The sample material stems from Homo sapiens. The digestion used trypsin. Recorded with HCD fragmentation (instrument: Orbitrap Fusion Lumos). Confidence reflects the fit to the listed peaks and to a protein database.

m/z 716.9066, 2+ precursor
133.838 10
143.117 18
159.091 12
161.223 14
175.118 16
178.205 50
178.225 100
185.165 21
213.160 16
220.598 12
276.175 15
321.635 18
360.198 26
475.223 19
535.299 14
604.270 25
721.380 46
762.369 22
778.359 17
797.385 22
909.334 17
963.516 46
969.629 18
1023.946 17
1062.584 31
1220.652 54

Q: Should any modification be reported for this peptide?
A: Yes. To be listed: a diglycine remnant of ubiquitin on K6.

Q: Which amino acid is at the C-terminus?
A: Arginine, i.e. R.

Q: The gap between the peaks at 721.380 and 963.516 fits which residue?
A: With a residue mass of 242.138, lysine (K) with a diglycine remnant of ubiquitin matches the gap of 242.136.

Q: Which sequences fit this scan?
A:
* VLGTVK[GG]WFNVR (99%)

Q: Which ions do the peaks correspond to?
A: W immonium at 159.091; y1 at 175.118; a2 at 185.165; b2 at 213.160; y4 at 535.299; y5 at 721.380; y6 at 963.516; y7 at 1062.584; y9 at 1220.652

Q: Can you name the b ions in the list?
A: b2.

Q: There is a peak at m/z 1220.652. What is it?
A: That's y9 at m/z 1220.652, in other words the last 9 residues (GTVKWFNVR), charge 1+.

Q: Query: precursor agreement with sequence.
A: The deviation from the calculated m/z of 716.9066 is 0.0 ppm.

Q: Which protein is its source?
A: Y-box-binding protein 1 (YBX1, P67809), residues 59 to 69; it is shared, with other genes numbering 2.